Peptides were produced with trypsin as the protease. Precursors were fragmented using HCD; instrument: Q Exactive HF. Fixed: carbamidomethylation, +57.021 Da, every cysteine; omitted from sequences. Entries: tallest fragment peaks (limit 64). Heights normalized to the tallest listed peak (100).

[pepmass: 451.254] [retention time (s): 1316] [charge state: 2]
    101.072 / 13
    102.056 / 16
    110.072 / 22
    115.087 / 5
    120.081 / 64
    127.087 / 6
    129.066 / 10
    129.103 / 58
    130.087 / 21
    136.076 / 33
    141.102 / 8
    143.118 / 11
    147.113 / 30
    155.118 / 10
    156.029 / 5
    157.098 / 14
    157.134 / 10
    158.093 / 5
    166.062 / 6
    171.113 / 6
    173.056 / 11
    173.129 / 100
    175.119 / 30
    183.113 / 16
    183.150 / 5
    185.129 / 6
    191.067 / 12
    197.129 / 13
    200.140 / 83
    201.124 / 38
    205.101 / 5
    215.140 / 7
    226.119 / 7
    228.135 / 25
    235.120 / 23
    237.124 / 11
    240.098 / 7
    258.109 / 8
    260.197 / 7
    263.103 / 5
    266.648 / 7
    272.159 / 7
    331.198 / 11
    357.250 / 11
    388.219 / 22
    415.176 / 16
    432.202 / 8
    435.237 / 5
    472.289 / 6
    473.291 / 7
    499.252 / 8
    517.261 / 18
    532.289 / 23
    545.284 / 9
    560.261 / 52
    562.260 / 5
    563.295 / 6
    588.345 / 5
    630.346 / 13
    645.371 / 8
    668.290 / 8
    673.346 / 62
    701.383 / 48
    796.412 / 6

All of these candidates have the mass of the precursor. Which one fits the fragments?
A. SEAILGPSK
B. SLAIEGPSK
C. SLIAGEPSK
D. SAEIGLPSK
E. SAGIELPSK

Option B: SLAIEGPSK. The b and y ions that match come to 3 for A, 8 for B, 5 for C, 2 for D and 2 for E.

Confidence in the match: high, 99%
Explained peaks:
- y1, 147.113
- y3, 331.198
- y4, 388.219
- y5, 517.261
- y6, 630.346
- y7, 701.383
- b2, 201.124
- b3, 272.159
- y1-H2O, 129.103
- y1-NH3, 130.087
- y5-H2O, 499.252
- b2-H2O, 183.113
- a2, 173.129
- imm(E), 102.056